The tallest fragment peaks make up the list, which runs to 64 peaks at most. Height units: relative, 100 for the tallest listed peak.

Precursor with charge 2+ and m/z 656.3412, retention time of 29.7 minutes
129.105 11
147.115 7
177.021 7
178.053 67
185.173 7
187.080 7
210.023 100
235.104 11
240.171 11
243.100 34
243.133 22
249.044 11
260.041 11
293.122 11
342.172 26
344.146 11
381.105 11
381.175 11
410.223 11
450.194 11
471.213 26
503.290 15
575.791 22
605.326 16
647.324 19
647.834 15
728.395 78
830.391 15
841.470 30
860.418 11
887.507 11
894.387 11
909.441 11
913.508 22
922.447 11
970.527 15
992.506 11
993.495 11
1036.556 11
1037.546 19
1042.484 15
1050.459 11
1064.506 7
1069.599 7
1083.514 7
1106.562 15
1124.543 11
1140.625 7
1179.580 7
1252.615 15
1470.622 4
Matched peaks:
ion	m/z
y1+ +K	147.115
y4+ +QEV	503.290
y6+ +PQ	728.395
y7+ +L	841.470
y8+ +E	970.527
y9+ +V	1069.599
b2+ +(ac)-AE	243.100
b3+ +V	342.172
b4+ +E	471.213
y1-H2O+	129.105
prec-NH3++	647.834
Sequence: (ac)-AEVELPQQEVK (confident)
Molecular formula: C57H94N14O21
Theoretical neutral mass: 1310.6718 Da
Bond coverage: 6 of 10
Taxon: Oryza sativa
Observed mass: 1310.668 Da

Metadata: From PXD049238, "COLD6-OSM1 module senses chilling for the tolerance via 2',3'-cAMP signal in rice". The sample derives from Oryza sativa. Three-leaf seedlings treated 1 h at 4 °C; total protein extracted, anti-GFP co-immunoprecipitation with protein A/G beads, SDS-PAGE; LC-MS/MS on TripleTOF 5600. Experimental condition: material: seedlings; genotype: COLD6ind-GFP transgenic; treatment: chilling 4 °C; time: 1 h chilling, three-leaf stage; extract: anti-GFP immunoprecipitate. Digestion: trypsin. The measurements were made on TripleTOF 5600.